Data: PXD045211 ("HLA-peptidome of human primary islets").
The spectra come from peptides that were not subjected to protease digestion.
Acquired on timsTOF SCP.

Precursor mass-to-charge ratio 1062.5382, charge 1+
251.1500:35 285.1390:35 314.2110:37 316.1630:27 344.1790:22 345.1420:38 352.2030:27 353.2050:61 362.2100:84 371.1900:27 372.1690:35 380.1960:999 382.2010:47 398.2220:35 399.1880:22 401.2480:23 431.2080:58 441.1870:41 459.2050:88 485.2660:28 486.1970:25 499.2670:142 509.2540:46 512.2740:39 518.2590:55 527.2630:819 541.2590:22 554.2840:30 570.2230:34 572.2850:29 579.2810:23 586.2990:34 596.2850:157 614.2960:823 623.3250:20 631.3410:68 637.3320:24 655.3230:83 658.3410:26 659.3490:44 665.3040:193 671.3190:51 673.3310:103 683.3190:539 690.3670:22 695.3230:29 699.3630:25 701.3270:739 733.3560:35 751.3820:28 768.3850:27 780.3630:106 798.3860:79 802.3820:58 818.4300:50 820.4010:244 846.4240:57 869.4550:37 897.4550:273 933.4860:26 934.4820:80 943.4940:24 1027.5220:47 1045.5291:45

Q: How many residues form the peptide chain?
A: 9 residues in total.

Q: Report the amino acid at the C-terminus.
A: Phenylalanine (F)

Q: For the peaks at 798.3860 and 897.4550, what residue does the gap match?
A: Difference 99.0690, in line with valine (V) (residue mass 99.0684).

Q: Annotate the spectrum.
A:
251.15  int IH
285.14  int HF
352.20  a3
362.21  y3
371.19  int SSPV
372.17  int HFS
380.20  b3
398.22  int IHF
459.21  int HFSS
499.27  a4
509.25  b4-H2O
518.26  y5-H2O
527.26  b4
586.30  a5
596.29  b5-H2O
614.30  b5
673.33  a6
701.33  b6
780.36  b7-H2O
798.39  b7
802.38  y7-H2O
820.40  y7
869.46  a8
897.46  b8
933.49  y8

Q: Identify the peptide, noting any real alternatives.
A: {"[+42.0106]-SIHFSSPVF": "99%"}

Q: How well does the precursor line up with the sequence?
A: Theoretical m/z = 1062.5255, thus error = +12.0 ppm.

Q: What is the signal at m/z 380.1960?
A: m/z 380.1960 corresponds to b3, i.e. the first 3 residues (SIH), charge 1+.